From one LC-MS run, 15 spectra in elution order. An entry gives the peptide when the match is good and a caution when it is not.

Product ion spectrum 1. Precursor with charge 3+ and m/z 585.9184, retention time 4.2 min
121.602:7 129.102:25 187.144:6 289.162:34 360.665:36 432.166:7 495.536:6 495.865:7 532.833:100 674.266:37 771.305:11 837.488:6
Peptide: LTGHGGHC[+57.0215]TDC[+57.0215]RDNR - 0.90
Molecular formula: C66H106N28O25S2
Precursor mass error: +0.5 ppm
Protein: Laminin subunit gamma-1 (A0A7M7G9M7)
Peak labels: 187.144 is a2, 289.162 is y2, 360.665 is y5 2+, 432.166 is internal DC[+57.0215]R, 495.536 is y12 3+, 674.266 is y11 2+, 771.305 is y13 2+

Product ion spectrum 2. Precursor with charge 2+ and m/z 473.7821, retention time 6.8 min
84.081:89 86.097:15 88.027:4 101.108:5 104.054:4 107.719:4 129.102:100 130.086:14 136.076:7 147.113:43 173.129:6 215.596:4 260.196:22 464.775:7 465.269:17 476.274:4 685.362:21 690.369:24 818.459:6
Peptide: KKVDDITK - 0.85; or KKEIEATK - 0.10
Molecular formula: C41H75N11O14
Precursor mass error: +0.2 ppm
Protein: RNA helicase (100121811, A0A7M7GAH5)
Peak labels (first sequence): 84.081 is imm(K-NH3), 86.097 is imm(L/I), 101.108 is a1, 129.102 is y1-H2O, 130.086 is y1-NH3, 147.113 is y1, 464.775 is parent-H2O 2+, 465.269 is parent-NH3 2+, 476.274 is y4, 690.369 is y6, 818.459 is y7

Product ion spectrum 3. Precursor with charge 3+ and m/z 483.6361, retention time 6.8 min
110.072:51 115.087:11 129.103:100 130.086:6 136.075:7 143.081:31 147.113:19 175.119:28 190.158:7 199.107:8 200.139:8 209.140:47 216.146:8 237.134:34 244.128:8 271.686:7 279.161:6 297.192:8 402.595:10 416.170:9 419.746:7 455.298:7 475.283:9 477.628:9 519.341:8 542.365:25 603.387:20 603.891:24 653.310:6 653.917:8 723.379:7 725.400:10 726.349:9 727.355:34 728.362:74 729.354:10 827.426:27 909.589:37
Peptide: AATPAKPAAKPVAKK - 0.90
Molecular formula: C66H117N19O17
Precursor mass error: -0.7 ppm
Protein: Uncharacterized protein (100117990, A0A7M7HCH8)
Peak labels: 115.087 is a2, 129.103 is y1-H2O, 130.086 is y1-NH3, 143.081 is b2, 147.113 is y1, 244.128 is b3, 271.686 is y5 2+, 297.192 is internal PAK, 402.595 is y12 3+, 455.298 is y9 2+, 477.628 is parent-H2O 3+, 519.341 is y10 2+, 542.365 is y5, 603.387 is y12 2+, 603.891 is y12 2+ 13C, 653.917 is y13 2+, 909.589 is y9

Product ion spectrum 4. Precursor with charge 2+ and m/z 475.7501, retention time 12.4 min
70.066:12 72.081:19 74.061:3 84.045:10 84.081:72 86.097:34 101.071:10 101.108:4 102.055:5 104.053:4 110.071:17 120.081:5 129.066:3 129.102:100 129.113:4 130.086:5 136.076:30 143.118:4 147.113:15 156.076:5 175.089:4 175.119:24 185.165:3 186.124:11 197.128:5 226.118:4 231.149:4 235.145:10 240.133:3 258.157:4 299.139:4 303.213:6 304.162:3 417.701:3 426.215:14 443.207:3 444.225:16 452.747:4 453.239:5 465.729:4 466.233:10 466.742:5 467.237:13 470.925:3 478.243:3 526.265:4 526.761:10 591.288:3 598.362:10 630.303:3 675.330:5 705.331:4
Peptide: KFELEER - 0.50; or another sequence or form - 0.50
Peak labels: 84.045 is imm(E-H2O), 84.081 is imm(K-NH3), 86.097 is imm(L/I), 101.108 is a1, 102.055 is imm(E), 120.081 is imm(F), 129.113 is imm(R), 175.119 is y1, 258.157 is b2-H2O, 304.162 is y2, 466.742 is parent-H2O 2+, 467.237 is parent-NH3 2+, 630.303 is b5-NH3, 675.330 is y5

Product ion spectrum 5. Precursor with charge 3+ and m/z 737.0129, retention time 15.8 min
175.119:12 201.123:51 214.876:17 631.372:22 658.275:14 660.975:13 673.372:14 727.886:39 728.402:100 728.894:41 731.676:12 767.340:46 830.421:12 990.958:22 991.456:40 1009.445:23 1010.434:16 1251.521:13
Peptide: DLPPRGGHQGGQGGQGGGSGYGGR - 0.90
Molecular formula: C89H137N35O32
Precursor mass error: -0.0 ppm
Protein: Agenet-like domain-containing protein (100121281, A0A7M7HC41)
Peak labels: 175.119 is y1, 201.123 is a2, 660.975 is y22 3+, 767.340 is y9, 830.421 is b8, 990.958 is y22 2+, 991.456 is y22 2+ 13C, 1009.445 is y12, 1251.521 is y15

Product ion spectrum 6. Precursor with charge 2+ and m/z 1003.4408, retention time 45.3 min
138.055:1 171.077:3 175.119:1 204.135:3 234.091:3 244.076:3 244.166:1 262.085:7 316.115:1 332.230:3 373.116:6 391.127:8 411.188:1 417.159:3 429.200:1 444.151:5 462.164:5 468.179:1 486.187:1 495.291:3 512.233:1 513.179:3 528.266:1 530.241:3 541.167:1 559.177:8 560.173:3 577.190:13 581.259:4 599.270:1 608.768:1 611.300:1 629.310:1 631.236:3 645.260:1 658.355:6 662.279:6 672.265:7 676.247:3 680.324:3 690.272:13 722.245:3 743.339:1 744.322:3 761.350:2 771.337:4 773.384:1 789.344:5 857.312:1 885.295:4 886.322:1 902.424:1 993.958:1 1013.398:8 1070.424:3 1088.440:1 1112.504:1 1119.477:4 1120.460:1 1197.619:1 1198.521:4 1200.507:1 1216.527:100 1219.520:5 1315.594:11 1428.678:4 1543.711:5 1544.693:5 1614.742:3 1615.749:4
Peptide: C[+57.0215]TEADLVPGC[+57.0215]EDYYKGK at M+1 - 0.90
Molecular formula: C85H129N21O31S2
Peak labels: 204.135 is y2, 234.091 is a2, 244.076 is b2-H2O, 262.085 is b2, 316.115 is internal EAD, 332.230 is y3, 373.116 is b3-H2O, 391.127 is b3, 417.159 is internal TEAD, 429.200 is internal EADL, 444.151 is b4-H2O, 462.164 is b4, 495.291 is y4, 559.177 is b5-H2O, 577.190 is b5, 608.768 is y10 2+, 658.355 is y5, 662.279 is a6, 672.265 is b6-H2O, 690.272 is b6, 722.245 is internal PGC[+57.0215]EDY, 761.350 is a7, 771.337 is b7-H2O, 773.384 is y6, 789.344 is b7, 902.424 is y7, 1119.477 is y9, 1198.521 is y10-H2O, 1216.527 is y10, 1315.594 is y11, 1428.678 is y12, 1543.711 is y13, 1614.742 is y14, 1615.749 is y14 13C

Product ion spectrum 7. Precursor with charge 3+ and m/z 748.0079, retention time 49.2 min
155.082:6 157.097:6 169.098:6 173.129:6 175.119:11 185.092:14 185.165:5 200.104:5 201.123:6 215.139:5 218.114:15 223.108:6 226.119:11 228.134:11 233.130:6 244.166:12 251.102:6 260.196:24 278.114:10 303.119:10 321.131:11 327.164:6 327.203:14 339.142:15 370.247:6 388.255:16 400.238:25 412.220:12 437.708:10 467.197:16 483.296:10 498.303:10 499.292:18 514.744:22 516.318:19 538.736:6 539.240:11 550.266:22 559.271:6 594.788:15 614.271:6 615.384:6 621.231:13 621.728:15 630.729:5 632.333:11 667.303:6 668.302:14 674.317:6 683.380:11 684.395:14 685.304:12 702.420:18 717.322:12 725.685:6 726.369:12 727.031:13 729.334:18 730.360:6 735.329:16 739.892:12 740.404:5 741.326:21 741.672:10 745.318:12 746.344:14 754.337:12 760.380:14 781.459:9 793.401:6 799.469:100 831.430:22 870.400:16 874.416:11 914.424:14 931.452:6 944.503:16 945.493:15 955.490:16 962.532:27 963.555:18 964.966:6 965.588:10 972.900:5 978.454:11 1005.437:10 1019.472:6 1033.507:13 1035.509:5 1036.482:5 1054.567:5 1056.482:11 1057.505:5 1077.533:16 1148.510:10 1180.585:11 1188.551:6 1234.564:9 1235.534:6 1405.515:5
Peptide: no confident match

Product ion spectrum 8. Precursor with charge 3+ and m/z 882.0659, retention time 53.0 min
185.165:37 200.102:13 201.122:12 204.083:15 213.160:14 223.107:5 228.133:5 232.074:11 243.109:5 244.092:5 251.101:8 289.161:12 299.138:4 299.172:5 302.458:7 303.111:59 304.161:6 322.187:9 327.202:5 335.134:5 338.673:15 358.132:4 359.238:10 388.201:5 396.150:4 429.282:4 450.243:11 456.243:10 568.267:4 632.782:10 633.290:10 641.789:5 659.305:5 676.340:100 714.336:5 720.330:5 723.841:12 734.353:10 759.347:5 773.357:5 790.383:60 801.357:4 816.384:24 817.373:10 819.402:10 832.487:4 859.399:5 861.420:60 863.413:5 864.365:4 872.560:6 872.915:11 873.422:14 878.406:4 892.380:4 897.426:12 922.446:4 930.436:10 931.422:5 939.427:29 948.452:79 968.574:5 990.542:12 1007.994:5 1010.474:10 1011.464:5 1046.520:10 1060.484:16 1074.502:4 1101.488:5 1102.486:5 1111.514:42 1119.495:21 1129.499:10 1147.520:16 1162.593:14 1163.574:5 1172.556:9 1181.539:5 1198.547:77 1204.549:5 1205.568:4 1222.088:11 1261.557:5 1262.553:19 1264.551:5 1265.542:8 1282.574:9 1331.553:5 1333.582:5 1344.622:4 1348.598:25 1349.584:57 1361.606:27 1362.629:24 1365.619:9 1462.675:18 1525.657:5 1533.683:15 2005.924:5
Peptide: no reliable match

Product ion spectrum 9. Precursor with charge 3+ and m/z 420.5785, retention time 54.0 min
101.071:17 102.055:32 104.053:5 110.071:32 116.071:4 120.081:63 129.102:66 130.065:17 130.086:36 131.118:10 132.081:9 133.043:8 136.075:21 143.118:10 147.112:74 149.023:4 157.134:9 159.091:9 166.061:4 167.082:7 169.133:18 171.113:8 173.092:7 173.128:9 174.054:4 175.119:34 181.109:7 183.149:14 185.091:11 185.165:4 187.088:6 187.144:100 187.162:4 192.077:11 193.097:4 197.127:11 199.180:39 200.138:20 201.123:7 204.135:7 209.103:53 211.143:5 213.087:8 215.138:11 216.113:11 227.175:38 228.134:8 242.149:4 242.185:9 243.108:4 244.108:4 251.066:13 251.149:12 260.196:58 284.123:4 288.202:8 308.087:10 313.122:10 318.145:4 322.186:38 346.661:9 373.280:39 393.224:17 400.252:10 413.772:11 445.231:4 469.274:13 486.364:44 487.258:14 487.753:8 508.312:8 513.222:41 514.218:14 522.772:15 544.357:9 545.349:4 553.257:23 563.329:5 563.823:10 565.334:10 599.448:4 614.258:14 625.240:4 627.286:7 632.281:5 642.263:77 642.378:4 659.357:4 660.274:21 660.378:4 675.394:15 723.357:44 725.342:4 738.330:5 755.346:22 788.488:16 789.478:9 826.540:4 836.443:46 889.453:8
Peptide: unidentified

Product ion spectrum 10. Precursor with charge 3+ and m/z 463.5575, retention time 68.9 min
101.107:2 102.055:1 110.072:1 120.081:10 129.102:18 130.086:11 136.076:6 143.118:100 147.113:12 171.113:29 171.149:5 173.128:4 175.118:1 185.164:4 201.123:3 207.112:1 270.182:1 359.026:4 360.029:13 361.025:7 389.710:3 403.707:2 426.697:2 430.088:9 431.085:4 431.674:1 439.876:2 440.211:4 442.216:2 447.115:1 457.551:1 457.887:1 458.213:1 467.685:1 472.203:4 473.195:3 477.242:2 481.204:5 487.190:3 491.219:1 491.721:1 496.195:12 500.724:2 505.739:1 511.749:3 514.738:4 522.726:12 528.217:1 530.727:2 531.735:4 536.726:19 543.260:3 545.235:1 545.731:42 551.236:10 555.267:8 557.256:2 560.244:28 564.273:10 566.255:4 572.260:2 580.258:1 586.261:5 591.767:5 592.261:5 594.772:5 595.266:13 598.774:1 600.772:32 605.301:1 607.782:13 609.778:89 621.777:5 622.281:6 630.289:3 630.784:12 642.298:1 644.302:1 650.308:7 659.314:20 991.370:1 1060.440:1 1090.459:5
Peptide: not identified

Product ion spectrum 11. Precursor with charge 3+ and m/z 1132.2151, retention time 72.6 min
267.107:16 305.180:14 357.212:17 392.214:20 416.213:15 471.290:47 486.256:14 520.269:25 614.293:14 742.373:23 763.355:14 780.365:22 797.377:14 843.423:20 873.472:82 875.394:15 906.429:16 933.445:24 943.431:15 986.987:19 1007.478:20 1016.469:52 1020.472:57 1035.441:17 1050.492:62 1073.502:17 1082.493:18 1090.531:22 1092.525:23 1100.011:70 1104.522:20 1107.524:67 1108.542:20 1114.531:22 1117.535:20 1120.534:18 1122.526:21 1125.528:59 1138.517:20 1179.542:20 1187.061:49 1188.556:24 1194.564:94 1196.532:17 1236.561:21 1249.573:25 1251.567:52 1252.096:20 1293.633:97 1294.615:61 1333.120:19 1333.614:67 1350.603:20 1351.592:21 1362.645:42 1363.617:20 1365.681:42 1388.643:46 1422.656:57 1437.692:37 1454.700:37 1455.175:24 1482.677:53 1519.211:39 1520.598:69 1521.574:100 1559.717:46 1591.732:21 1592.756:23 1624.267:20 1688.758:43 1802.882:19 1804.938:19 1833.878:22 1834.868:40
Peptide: no peptide assigned

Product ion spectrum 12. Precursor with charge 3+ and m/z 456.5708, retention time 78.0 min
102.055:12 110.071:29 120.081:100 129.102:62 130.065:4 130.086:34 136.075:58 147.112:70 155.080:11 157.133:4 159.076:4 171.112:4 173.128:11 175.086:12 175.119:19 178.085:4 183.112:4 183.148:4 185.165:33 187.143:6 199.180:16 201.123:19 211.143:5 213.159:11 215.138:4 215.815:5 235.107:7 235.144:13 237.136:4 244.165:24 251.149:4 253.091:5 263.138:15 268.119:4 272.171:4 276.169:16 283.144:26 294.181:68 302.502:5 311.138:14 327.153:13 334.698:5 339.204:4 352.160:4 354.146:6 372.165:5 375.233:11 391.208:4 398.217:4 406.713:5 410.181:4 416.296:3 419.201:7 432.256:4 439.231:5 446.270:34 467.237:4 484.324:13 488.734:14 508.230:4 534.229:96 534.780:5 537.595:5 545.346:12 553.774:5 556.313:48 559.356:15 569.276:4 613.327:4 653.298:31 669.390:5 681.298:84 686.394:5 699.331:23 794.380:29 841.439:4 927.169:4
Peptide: no reliable match

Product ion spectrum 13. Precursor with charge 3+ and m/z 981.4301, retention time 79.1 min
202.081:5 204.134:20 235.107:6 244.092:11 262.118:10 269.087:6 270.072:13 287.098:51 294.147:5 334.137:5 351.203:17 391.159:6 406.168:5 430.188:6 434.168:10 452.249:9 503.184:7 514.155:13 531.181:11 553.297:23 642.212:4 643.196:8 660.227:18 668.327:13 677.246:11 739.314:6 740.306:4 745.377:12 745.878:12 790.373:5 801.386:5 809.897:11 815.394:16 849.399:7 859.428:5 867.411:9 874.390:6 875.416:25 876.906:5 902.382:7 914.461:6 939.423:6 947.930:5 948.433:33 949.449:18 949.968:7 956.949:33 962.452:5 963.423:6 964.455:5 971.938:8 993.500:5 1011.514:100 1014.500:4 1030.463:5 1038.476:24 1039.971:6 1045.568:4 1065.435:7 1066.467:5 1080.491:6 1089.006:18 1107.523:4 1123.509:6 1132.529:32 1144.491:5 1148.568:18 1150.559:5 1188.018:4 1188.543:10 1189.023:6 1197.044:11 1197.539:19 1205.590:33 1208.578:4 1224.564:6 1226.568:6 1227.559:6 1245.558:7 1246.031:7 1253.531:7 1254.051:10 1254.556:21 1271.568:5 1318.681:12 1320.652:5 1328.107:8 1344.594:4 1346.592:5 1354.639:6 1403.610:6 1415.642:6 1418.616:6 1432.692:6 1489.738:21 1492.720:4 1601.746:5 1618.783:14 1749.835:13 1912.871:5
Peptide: no peptide assigned
A peptide near this m/z would explain some peaks: NGDFNESTYYMEGNLGHPVFDTTFGK, charge 3, m/z 980.76; its peaks: 204.134 is y2, 287.098 is b3, 351.203 is y3, 434.168 is b4, 452.249 is y4, 553.297 is y5, 668.327 is y6, 815.394 is y7, 914.461 is y8, 1011.514 is y9, 1148.568 is y10, 1205.590 is y11, 1318.681 is y12, 1489.738 is y14, 1618.783 is y15, 1749.835 is y16

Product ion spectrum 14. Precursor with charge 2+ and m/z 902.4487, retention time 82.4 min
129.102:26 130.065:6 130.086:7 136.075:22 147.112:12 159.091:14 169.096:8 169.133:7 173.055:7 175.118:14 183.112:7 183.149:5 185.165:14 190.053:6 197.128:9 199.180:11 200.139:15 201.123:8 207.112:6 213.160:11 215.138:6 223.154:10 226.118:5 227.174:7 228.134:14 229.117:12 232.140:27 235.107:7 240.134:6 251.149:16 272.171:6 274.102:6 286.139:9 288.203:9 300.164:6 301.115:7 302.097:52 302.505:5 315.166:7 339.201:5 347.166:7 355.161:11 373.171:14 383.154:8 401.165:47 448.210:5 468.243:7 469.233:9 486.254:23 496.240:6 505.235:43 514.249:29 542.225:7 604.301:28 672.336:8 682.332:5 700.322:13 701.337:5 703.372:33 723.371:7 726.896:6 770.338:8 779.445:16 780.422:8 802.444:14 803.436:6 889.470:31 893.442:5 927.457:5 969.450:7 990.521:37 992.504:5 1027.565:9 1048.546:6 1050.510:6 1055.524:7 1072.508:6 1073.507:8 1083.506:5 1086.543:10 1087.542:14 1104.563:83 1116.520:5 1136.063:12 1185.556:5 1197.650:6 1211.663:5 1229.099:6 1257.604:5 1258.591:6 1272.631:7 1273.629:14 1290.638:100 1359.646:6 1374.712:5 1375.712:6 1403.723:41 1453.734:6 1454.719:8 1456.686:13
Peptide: NGEVLWNTSVVVGTDGR at M+1 - 0.90
Molecular formula: C77H123N23O27
Peak labels: 159.091 is imm(W), 173.055 is internal DG, 175.118 is y1, 185.165 is internal VL-CO, 201.123 is internal EV-CO, 213.160 is internal VL, 229.117 is internal EV, 232.140 is y2, 274.102 is internal GTD, 286.139 is internal GEV, 301.115 is b3, 347.166 is y3, 373.171 is internal VGTD, 383.154 is b4-NH3, 448.210 is y4, 496.240 is b5-NH3, 505.235 is y5, 604.301 is y6, 703.372 is y7, 802.444 is y8, 889.470 is y9, 893.442 is parent-NH3 2+, 990.521 is y10, 1083.506 is b10-NH3, 1086.543 is y11-H2O, 1087.542 is y11-NH3, 1104.563 is y11, 1272.631 is y12-H2O, 1273.629 is y12-H2O 13C, 1290.638 is y12, 1403.723 is y13

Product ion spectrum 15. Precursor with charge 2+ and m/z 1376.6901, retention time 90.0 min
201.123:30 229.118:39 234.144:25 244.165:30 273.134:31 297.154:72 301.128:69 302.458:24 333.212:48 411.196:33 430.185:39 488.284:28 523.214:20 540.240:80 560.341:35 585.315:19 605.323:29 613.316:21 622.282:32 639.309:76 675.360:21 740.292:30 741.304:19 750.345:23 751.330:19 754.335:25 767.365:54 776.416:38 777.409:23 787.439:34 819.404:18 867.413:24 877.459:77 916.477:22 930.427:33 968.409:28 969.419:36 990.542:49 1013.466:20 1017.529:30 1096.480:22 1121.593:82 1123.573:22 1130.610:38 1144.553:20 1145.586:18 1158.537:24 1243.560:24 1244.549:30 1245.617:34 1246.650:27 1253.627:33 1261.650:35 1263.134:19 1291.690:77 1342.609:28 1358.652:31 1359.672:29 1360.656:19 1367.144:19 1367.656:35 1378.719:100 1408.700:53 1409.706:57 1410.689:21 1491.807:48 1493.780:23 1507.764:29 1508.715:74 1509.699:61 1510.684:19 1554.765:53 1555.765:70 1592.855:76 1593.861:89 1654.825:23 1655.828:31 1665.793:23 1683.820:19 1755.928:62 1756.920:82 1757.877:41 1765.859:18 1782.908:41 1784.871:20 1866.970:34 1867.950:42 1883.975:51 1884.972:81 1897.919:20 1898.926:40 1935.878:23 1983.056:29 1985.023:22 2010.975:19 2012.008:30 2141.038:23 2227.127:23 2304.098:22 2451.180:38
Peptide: no confident match

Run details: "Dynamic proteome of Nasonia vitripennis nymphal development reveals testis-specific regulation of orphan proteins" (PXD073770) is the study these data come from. Sample species: Nasonia vitripennis. Proteolytic enzyme: trypsin. The experiment used Q Exactive HF as its mass spectrometer.